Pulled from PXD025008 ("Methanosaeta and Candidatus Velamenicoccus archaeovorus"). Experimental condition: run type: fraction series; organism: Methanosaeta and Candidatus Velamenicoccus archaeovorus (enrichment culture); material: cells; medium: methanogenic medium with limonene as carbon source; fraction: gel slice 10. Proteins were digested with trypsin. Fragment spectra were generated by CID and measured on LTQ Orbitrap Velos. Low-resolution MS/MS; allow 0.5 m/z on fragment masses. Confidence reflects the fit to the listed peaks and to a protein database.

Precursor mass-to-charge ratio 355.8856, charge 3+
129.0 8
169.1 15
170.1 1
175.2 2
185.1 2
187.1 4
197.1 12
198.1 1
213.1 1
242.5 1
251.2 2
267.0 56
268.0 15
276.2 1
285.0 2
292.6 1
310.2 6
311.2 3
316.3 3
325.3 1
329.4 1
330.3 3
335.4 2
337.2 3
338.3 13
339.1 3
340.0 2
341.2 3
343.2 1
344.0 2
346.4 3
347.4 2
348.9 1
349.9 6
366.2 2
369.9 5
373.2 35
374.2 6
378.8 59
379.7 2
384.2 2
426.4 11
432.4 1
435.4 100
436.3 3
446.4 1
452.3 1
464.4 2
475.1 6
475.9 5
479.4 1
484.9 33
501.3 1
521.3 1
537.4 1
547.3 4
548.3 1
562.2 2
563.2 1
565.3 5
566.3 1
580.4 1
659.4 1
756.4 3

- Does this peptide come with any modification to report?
  No.

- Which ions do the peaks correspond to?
  175.2 [y1+ +R], 373.2 [y3+ +PT], 187.1 [y3++], 251.2 [y4++ +K], 330.3 [y6++ +GT], 756.4 [y7+ +P], 378.8 [y7++], 435.4 [y8++ +I], 484.9 [y9++ +V], 197.1 [b2+ +PV], 310.2 [b3+ +I], 565.3 [b6+ +PGT], 426.4 [y8-H2O++], 547.3 [b6-H2O+], 338.3 [b7-H2O++], 169.1 [a2+], 374.2 [y3+ isotope], 548.3 [b6-H2O+ isotope], 566.3 [b6+ isotope]

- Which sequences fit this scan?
    PVIPGTKPTR, near certain, 99%

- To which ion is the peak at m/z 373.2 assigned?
  m/z 373.2 is y3+: the last 3 residues (PTR), charge 1+.

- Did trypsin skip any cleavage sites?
  Zero.